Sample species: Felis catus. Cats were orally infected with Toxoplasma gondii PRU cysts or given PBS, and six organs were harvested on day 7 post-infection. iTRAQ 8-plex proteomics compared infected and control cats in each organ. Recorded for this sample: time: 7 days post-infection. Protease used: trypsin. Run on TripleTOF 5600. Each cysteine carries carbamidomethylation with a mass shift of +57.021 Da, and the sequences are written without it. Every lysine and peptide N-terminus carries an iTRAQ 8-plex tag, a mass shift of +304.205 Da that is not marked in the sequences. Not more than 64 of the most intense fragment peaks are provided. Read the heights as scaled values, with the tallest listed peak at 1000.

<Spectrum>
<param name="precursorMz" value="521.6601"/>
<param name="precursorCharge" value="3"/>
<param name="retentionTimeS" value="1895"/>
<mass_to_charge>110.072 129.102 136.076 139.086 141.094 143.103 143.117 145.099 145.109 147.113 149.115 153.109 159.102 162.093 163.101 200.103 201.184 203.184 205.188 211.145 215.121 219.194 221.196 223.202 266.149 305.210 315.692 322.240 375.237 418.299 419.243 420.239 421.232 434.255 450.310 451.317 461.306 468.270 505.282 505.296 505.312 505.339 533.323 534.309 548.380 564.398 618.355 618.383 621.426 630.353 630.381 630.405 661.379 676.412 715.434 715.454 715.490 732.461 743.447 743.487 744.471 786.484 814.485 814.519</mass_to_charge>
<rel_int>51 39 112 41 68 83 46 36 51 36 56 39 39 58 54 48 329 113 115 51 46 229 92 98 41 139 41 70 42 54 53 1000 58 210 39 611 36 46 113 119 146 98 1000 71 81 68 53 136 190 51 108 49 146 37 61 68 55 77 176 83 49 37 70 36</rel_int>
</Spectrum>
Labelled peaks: {"y1 +K": 451.317, "y2 +I": 564.398, "y3 +G": 621.426, "b1 +D": 420.239, "b2 +L": 533.323, "b3 +P": 630.381, "b4 +L": 743.447, "b5 +A": 814.485, "y4-NH3": 732.461, "internal-AQ": 200.103, "internal-LP": 211.145, "tag ion": 305.210}
Sequence: DLPLAQGIK, firm
Mods: only the fixed ones
Monoisotopic mass: 1561.9653 Da
Precursor mass error: -4.4 ppm
Intensity explained: 47%
Backbone bonds with an ion: 8 of 8
From protein: aldehyde dehydrogenase (NAD(+)) (ALDH7A1, A0ABI7ZXA3)
Position in protein: 604-612
Protein's organism: Felis catus
Measured neutral mass: 1561.958 Da
Order not fixed by the main ion series: none